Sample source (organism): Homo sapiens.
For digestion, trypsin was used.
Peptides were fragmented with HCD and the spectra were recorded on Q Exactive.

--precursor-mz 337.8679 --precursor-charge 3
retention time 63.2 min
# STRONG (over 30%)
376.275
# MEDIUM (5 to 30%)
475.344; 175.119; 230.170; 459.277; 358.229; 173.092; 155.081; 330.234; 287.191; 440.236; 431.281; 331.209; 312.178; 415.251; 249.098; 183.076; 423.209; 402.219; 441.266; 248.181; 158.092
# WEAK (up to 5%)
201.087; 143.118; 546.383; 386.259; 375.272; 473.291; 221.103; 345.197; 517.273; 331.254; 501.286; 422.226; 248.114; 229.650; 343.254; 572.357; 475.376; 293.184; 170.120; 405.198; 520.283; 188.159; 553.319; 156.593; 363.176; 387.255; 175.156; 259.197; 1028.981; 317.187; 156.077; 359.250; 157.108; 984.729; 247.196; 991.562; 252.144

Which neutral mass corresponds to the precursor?
Evaluating 3 × (m/z − 1.00728) gives 1010.582 Da.

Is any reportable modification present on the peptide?
Yes, the peptide carries a TMT 6/10/11-plex tag on the N-terminus.

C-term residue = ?
The residue is arginine (R).

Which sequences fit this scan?
(+229.16)-GATLQHR (prob. 0.99)

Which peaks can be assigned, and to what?
156.593 is y2²⁺, 157.108 is y1-H2O, 158.092 is y1-NH3, 175.119 is y1, 230.170 is cleaved tag, 259.197 is a1, 287.191 is b1, 312.178 is y2, 330.234 is a2, 358.229 is b2, 422.226 is y3-H2O, 423.209 is y3-NH3, 431.281 is a3, 440.236 is y3, 441.266 is b3-H2O, 459.277 is b3, 553.319 is y4, 572.357 is b4

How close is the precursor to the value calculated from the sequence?
The deviation from the calculated m/z of 337.8681 is -0.5 ppm.

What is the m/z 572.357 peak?
You are looking at b4 at m/z 572.357, which corresponds to the first 4 residues (GATL), charge 1+.

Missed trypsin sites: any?
Missed cleavages: none.